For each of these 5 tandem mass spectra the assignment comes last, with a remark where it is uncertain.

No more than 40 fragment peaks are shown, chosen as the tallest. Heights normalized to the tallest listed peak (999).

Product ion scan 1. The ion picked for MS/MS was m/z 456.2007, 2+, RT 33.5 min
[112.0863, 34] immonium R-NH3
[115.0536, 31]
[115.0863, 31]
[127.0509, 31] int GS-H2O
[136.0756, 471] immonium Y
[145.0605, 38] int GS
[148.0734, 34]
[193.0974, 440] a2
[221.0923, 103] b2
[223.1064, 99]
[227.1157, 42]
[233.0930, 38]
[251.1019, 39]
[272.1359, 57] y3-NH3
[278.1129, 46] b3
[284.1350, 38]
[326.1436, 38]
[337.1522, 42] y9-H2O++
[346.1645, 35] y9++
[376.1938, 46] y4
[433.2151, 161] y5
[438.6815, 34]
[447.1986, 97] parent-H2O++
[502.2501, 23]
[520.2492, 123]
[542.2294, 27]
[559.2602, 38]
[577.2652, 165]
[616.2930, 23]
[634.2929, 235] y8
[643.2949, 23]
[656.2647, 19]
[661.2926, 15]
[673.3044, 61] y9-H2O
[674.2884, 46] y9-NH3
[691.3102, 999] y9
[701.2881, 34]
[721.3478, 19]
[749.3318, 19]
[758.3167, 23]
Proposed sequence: GYGSGGGSGGR (low, 50%); or GYGGSGGSGGR (very low, 5%)
The order of two neighbouring residues is in doubt.

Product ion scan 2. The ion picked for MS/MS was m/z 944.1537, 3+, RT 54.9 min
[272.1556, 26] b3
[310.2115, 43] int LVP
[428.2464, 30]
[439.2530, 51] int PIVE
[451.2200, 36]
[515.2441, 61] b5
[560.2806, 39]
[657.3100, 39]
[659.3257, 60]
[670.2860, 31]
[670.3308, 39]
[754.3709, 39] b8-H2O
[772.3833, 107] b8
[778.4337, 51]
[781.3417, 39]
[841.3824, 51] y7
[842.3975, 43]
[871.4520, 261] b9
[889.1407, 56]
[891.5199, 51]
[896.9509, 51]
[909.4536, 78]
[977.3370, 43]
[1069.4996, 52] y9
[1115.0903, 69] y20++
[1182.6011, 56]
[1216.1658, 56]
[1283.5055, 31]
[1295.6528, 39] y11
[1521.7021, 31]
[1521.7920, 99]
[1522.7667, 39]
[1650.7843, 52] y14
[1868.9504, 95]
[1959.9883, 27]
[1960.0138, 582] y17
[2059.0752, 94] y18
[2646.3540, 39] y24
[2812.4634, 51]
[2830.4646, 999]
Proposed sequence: AISQDSGLVPIVEPEILLDGEHDIDR (fairly high, 90%)
Modified residues: none

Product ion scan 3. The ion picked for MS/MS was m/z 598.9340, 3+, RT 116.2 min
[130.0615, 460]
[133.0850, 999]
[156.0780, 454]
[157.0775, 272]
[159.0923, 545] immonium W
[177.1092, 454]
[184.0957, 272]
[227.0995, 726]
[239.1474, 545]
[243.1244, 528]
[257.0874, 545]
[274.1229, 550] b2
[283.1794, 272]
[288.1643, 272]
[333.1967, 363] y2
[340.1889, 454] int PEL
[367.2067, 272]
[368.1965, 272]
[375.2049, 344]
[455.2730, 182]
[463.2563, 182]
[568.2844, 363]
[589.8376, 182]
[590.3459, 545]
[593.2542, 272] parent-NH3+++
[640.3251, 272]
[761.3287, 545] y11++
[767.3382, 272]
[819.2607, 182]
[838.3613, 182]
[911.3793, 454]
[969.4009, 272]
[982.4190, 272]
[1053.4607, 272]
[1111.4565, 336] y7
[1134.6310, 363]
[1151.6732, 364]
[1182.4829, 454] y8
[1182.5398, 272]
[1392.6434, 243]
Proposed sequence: WSPELAAAC(+305.07)EVWK (very low, 25%)

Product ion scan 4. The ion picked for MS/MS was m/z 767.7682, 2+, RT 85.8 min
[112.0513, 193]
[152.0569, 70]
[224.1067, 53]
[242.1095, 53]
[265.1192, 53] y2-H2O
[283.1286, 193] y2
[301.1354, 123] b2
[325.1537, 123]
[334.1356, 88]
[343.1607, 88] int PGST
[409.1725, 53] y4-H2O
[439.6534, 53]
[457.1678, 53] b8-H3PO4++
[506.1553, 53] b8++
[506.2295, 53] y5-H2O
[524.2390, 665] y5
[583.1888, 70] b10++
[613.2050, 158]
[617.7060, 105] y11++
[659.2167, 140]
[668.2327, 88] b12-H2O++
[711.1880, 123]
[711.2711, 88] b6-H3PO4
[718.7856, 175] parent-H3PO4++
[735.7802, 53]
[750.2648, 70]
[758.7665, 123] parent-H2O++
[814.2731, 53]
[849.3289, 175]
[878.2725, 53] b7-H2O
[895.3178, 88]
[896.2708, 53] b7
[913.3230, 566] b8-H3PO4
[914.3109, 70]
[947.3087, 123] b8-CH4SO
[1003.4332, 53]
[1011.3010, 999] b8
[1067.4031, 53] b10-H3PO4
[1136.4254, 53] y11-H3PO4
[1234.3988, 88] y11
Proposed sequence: YHGHS(+79.97)M(+15.99)SDPGSTY (fairly high, 85%); or YHGHSM(+15.99)S(+79.97)DPGSTY (very low, 10%)
The site of the modification is ambiguous.
Modified residues: phosphorylation on S5 and oxidation on M6

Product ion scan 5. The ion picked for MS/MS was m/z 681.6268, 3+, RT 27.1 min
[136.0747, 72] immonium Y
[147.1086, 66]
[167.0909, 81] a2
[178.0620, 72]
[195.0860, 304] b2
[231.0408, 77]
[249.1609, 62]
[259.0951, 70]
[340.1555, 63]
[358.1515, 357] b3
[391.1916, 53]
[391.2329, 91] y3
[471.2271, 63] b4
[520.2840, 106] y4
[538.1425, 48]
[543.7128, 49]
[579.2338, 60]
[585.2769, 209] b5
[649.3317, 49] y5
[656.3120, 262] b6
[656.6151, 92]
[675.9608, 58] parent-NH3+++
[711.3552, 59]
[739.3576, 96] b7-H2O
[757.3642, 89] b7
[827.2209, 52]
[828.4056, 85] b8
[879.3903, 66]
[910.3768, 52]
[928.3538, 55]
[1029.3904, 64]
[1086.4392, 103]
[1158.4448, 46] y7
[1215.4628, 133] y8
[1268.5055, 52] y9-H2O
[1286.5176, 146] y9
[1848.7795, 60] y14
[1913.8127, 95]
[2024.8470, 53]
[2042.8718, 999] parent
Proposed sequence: GHYLNATAGTC(+305.07)EEMIK (low, 45%); or GHYLNATAGTC(+305.07)EEMLK (low, 45%)
The sequence fits with Ile and with Leu.

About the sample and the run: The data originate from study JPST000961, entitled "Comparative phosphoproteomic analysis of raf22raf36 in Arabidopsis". Derived from Arabidopsis thaliana. The study examines how the Raf-like kinases Raf36 and Raf22, which act downstream of SnRK2 kinases, shape abscisic acid (ABA) signalling in Arabidopsis. Phosphoproteomes of wild-type and raf22raf36-1 double mutant plants were compared to find proteins phosphorylated downstream of these kinases. The digesting enzyme was trypsin. Tandem mass spectra were obtained on TripleTOF 5600.